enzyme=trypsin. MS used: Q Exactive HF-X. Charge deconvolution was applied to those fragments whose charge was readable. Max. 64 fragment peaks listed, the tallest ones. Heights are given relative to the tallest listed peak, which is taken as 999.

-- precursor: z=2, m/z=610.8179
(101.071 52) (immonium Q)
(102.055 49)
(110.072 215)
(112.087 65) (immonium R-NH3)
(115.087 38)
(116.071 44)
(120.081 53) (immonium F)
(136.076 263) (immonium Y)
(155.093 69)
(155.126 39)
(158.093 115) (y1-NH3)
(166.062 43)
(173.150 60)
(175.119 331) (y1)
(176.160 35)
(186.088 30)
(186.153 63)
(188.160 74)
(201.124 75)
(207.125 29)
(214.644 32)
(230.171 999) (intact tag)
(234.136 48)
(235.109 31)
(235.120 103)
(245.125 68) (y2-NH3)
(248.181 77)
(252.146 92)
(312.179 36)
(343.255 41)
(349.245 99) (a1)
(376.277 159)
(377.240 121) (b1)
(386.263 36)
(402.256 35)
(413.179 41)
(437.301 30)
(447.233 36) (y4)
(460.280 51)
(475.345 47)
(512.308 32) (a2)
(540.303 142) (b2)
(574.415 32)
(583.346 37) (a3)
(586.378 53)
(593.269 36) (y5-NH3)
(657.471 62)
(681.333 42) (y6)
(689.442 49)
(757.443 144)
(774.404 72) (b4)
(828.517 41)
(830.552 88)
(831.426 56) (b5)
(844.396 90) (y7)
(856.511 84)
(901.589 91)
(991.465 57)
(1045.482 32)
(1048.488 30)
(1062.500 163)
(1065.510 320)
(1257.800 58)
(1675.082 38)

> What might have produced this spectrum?
[+229.1629]-FYAYGQSR
Match probability: 0.98

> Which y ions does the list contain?
y1, y4, y6 and y7.

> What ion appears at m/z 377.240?
The signal at m/z 377.240 is annotated b1: the first residue (F), charge 1+.